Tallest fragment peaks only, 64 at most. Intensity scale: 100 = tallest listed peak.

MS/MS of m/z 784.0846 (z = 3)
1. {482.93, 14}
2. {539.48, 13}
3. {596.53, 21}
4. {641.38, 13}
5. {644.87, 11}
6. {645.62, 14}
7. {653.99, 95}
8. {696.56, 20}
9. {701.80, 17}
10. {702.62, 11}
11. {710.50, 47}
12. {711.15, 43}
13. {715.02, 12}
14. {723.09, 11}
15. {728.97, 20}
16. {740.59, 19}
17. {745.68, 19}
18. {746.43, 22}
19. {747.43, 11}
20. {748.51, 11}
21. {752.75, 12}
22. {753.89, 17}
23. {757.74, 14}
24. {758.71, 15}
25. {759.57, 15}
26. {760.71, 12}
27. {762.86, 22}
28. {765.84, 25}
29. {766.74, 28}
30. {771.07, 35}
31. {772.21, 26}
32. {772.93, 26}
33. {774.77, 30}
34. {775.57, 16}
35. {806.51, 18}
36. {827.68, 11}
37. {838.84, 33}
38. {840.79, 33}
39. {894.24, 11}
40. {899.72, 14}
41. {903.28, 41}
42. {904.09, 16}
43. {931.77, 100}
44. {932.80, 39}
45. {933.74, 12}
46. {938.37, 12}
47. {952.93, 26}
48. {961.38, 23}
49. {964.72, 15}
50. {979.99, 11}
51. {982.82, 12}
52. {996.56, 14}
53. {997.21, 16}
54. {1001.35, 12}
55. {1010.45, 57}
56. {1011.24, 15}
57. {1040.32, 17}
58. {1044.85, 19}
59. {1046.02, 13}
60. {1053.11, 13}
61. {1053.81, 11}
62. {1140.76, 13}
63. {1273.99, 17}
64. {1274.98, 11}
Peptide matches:
- DRPLEESHLNDLPYIQAIVK | firm, 99%
Mods: none; Elemental formula: C105H168N28O33; Intensity explained: 40%; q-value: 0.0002; Measured neutral mass: 2349.232 Da
Peak identities: 931.77 (y8); 1044.85 (y9 +L); 1273.99 (y11 +ND); 762.86 (y13^2 +HL); 1040.32 (y18^2); 740.59 (b6); 827.68 (b7 +S); 964.72 (b8 +H); 482.93 (b8^2); 539.48 (b9^2 +L); 596.53 (b10^2 +N); 653.99 (b11^2 +D); 710.50 (b12^2 +L); 840.79 (b14^2 +PY); 961.38 (b16^2 +IQ); 996.56 (b17^2 +A); 1053.11 (b18^2 +I); 932.80 (y8 M+1); 1046.02 (y9 M+1); 1274.98 (y11 M+1)

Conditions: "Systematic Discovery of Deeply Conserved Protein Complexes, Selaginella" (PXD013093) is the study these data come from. The sample comes from Selaginella moellendorffii. Sample conditions: run type: fraction series; material: green tissue; extract: native protein extract, size exclusion chromatography; fraction: SEC fraction 12. Digestion was done with trypsin. Spectrometer: Orbitrap Fusion Lumos. Fragment tolerance: 0.5 m/z.